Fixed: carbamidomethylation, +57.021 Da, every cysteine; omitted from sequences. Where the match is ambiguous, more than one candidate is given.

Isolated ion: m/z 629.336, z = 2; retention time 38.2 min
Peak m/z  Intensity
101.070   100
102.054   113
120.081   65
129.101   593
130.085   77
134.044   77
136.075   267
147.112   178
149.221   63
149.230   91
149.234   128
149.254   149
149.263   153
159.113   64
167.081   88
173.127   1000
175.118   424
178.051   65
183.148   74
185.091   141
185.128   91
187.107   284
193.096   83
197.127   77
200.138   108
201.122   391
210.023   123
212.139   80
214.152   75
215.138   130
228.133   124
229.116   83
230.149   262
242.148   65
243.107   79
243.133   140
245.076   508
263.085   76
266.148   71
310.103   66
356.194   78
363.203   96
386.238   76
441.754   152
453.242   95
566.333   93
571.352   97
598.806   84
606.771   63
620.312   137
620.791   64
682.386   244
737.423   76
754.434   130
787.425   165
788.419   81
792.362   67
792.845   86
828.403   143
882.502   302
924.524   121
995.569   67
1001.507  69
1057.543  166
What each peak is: {"101.070": "imm(Q)", "102.054": "imm(E)", "134.044": "y_1", "173.127": "a_2", "201.122": "b_2", "245.076": "y_2-H2O", "263.085": "y_2", "441.754": "b_8²⁺", "453.242": "int. PINQ", "737.423": "b_7-NH3", "754.434": "b_7", "828.403": "y_7", "882.502": "b_8", "995.569": "b_9", "1057.543": "y_9"}
Possible peptides:
- SITKPINQLED: 0.50
- SITKPLNQLED: 0.50
I/L variants: identical fragment masses.
Neutral mass: 1256.657 Da

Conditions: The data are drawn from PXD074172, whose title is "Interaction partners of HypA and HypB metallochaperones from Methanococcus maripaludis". This sample is of Methanococcus maripaludis origin. Peptides were produced with trypsin as the protease. The peptides were measured on Orbitrap Fusion Lumos.